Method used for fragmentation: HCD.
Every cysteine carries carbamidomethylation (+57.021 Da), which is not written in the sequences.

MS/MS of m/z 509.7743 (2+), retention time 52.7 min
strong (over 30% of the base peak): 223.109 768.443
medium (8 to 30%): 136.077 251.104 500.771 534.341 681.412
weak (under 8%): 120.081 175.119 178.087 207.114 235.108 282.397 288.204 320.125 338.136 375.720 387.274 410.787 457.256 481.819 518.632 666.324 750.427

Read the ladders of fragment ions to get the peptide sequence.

Precursor record: m/z 509.7743 | charge 2+ | neutral mass 1017.534 Da.

The y ladder begins at 19.018 (water plus a proton) and is read from the C-terminus:
y1 175.119: +156.101 = R
y2 288.204: +113.085 = L/I
y3 387.274: +99.070 = V
y4 534.341: +147.067 = F
y5 681.412: +147.071 = F
y6 768.443: +87.031 = S
Beyond the last y ion, up to the whole peptide (MH+): 250.10 = maybe S + Y; order not shown

Reading from the N-terminal end, the b series starts at a proton (1.007):
b2 251.104: +250.097 = maybe S + Y; order not shown
b3 338.136: +87.032 = S

Reading, N- to C-terminus: (250.097 Da)SFFVLR (unresolved stretches are given as masses). L is written for L/I.

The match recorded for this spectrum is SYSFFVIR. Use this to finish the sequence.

Gap 250.097 -> SY (250.095)
Total: 1017.528 Da calculated, 1017.534 Da from the precursor.

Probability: 99%
Marked peaks: 120.081 is imm(F), 136.077 is imm(Y), 175.119 is y1, 207.114 is int. SF-CO, 223.109 is a2, 235.108 is int. SF, 251.104 is b2, 288.204 is y2, 320.125 is b3-H2O, 338.136 is b3, 375.720 is y6-H2O^2, 387.274 is y3, 457.256 is y7-H2O^2, 500.771 is precursor-H2O^2, 534.341 is y4, 681.412 is y5, 750.427 is y6-H2O, 768.443 is y6